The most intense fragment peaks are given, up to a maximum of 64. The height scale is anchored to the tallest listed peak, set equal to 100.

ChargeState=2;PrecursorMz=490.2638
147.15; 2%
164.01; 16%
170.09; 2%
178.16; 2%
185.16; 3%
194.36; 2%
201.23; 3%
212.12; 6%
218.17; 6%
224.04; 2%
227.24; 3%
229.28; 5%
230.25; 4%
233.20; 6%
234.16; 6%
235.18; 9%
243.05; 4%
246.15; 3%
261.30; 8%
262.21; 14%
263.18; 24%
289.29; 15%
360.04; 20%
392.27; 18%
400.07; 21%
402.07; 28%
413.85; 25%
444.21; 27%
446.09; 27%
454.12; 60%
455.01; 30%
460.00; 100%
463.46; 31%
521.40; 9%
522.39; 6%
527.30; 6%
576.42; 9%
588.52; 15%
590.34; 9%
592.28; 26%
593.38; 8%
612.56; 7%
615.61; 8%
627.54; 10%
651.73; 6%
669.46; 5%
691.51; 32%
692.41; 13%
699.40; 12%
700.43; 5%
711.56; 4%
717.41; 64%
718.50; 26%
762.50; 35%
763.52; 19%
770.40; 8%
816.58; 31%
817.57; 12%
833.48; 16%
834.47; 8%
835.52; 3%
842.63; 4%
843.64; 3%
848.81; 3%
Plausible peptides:
- [Delta:H(2)C(2)]-HVEEAVAAK	more likely than not, 80%
- something else	less likely, 20%
Neutral mass: 978.513 Da
What each peak is:
717.41 → y7
762.50 → b7
691.51 → b6
816.58 → y8
718.50 → y7 iso1
592.28 → b5
263.18 → b2
763.52 → b7 iso1
392.27 → b3
833.48 → b8
164.01 → b1
289.29 → y3
588.52 → y6
692.41 → b6 iso1
817.57 → y8 iso1
699.40 → y7-H2O
235.18 → a2
521.40 → b4
593.38 → b5 iso1
834.47 → b8 iso1
218.17 → y2
201.23 → y2-NH3
147.15 → y1

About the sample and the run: The sample was sourced from Arabidopsis thaliana. Peptides were generated by digestion with trypsin. Mass spectrometer: LTQ Orbitrap Velos. Fragment masses are of low resolution, good to about 0.5 m/z.